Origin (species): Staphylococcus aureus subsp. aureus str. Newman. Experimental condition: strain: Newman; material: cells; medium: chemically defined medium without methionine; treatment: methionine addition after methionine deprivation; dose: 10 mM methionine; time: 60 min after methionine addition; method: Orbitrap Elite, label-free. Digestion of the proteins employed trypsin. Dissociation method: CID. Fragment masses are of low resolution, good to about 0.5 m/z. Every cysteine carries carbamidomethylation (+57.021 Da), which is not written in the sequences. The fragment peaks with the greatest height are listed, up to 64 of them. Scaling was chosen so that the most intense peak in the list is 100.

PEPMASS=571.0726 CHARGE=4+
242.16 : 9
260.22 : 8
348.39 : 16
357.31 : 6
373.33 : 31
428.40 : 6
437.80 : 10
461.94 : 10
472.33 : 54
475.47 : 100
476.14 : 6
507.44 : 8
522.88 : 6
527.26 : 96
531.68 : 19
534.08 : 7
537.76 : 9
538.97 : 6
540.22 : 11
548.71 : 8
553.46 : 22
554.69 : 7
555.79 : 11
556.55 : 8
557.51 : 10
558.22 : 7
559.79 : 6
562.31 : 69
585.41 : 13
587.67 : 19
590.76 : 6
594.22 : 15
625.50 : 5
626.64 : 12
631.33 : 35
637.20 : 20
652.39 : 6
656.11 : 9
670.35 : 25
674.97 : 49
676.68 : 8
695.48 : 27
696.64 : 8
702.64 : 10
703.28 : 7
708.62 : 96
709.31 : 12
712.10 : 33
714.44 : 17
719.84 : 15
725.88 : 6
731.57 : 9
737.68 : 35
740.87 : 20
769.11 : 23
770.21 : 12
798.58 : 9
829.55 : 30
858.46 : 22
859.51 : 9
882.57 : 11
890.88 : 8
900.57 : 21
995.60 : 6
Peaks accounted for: 587.67 -> y10 2+; 656.11 -> y11 2+; 475.47 -> y12 3+; 708.62 -> y18 3+; 737.68 -> y19 3+; 858.46 -> b8; 769.11 -> b14 2+; 695.48 -> b13-H2O 2+; 242.16 -> b3-H2O or y2-H2O; 373.33 -> y3 or b4; 437.80 -> y7 2+ or y11 3+; 594.22 -> y15 3+ or b16 3+; 637.20 -> b17 3+ or y16 3+; 674.97 -> y17 3+ or b18 3+; 859.51 -> b8 13C
Suggested sequence: ASTLEIKDLHVSIEDKEILK
P(correct): 0.99
Molecular formula: C101H173N25O34; Matched intensity: 38%; Cleavages seen: 6 of 19; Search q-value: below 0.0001; Source protein: FeS assembly ATPase SufC (sufC, A0A0H3K7Q2); Species: Staphylococcus aureus